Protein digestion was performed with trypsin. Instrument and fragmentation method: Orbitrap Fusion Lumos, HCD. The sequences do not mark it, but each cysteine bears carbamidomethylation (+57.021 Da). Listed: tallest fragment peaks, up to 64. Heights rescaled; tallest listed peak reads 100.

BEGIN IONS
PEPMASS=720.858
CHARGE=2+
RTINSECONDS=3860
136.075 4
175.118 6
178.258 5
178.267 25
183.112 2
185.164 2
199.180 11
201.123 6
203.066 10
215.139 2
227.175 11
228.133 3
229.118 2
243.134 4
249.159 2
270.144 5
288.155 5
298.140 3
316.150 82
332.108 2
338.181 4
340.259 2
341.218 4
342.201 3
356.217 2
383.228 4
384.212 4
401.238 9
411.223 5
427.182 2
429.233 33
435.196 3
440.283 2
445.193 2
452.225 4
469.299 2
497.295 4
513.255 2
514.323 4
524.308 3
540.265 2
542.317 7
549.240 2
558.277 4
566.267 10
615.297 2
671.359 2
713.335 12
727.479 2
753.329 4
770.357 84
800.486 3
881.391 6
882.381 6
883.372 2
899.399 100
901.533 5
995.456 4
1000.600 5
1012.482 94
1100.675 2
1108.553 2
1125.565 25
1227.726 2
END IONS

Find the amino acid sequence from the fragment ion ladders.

The precursor's neutral mass is 1439.701 Da, given m/z 720.858 and charge 2+.

y series, C-terminal end first, starting from the mass of water plus a proton (19.018):
y1 175.118: +156.100 = R
y2 338.181: +163.063 = Y
y3 452.225: +114.044 = N
y4 566.267: +114.042 = N
y5 713.335: +147.068 = F
y6 770.357: +57.022 = G
y7 899.399: +129.042 = E
y8 1012.482: +113.083 = L/I
y9 1125.565: +113.083 = L/I
MH+ exceeds the last y ion by 315.14, corresponding to an unresolved gap

The b ladder begins at 1.007 (a proton) and is read from the N-terminus:
b2 203.066: +202.059 = possibly A + M, or D + S
b3 316.150: +113.084 = L/I
b4 429.233: +113.083 = L/I
b5 542.317: +113.084 = L/I
b6 671.359: +129.042 = E

What the steps support is {202.059}LLLEGFNNYR; they leave the rest open. L = Leu or Ile.

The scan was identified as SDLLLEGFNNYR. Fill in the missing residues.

202.059 Da is SD, whose residues add up to 202.059.
Its calculated mass is 1439.704 Da, and the precursor gives 1439.701.

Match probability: 99%
Marked peaks:
y7: 899.399
y8: 1012.482
y6: 770.357
b3: 316.150
b4: 429.233
y9: 1125.565
y5: 713.335
int(LL): 227.175
int(LL-CO): 199.180
y4: 566.267
b2: 203.066
a4: 401.238
b5: 542.317
int(DL-CO): 201.123
y1: 175.118
y7-H2O: 881.391
a3: 288.155
b4-H2O: 411.223
y2: 338.181
y8-NH3: 995.456
y3: 452.225
int(LE): 243.134
Imm-Y: 136.075
a5: 514.323
y6-NH3: 753.329
int(DLL): 342.201
b3-H2O: 298.140
b5-H2O: 524.308
y3-NH3: 435.196
int(LLLE): 469.299
int(LLL): 340.259
int(DL): 229.118
y4-NH3: 549.240
int(LE-CO): 215.139
b6: 671.359
int(LLE): 356.217
Likely interfering peptide: IVQVVTAEAVAVLK, charge 2, m/z 720.44; its peaks: b3 341.218, b4 440.283, y8 800.486, y9 901.533, y10 1000.600, y12 1227.726